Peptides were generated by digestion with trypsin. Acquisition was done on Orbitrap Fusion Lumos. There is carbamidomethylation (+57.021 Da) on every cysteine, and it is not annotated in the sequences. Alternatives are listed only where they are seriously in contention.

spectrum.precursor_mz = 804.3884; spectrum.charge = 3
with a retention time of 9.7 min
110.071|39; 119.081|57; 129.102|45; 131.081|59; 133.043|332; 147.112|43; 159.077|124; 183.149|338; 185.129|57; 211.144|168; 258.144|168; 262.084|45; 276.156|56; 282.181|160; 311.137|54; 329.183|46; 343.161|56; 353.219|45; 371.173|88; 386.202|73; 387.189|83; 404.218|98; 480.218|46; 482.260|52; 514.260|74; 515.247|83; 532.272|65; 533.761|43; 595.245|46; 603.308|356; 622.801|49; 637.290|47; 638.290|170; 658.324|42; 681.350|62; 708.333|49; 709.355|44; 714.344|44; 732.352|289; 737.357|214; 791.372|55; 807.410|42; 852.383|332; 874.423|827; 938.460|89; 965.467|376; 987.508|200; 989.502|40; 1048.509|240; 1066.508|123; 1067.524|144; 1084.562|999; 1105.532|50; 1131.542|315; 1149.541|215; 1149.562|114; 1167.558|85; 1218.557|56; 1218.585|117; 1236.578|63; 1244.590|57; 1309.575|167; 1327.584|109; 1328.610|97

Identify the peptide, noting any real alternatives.
SAVAGDHVDLTTCPLAAEAQQEK
Assignment confidence: 99%

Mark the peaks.
imm. H: 110.071
y1-H2O: 129.102
a2: 131.081
imm. C(cam): 133.043
y1: 147.112
b2: 159.077
PL-CO internal: 183.149
LA internal: 185.129
PL internal: 211.144
b3: 258.144
TC internal: 262.084
y2: 276.156
PLA internal: 282.181
b4: 329.183
VAGD internal: 343.161
PLAA internal: 353.219
CPL internal: 371.173
b5: 386.202
y3-NH3: 387.189
y3: 404.218
PLAAE internal: 482.260
y4-H2O: 514.260
y4-NH3: 515.247
y4: 532.272
b11^2: 533.761
y5: 603.308
y11^2: 622.801
b7: 638.290
y6-H2O: 714.344
y6: 732.352
b8: 737.357
b9: 852.383
y8: 874.423
b10: 965.467
y9: 987.508
b11-H2O: 1048.509
b11: 1066.508
y10-NH3: 1067.524
y10: 1084.562
b12-H2O: 1149.562
b12: 1167.558
y11: 1244.590
b13-H2O: 1309.575
b13: 1327.584
y12-NH3: 1328.610

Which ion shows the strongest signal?
m/z 1084.562 = y10; the last 10 residues (PLAAEAQQEK), charge 1+.

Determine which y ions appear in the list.
y1, y2, y3, y4, y5, y6, y8, y9, y10 and y11.

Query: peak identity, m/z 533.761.
The ion b11^2 gives the peak at m/z 533.761; it corresponds to the first 11 residues (SAVAGDHVDLT), charge 2+.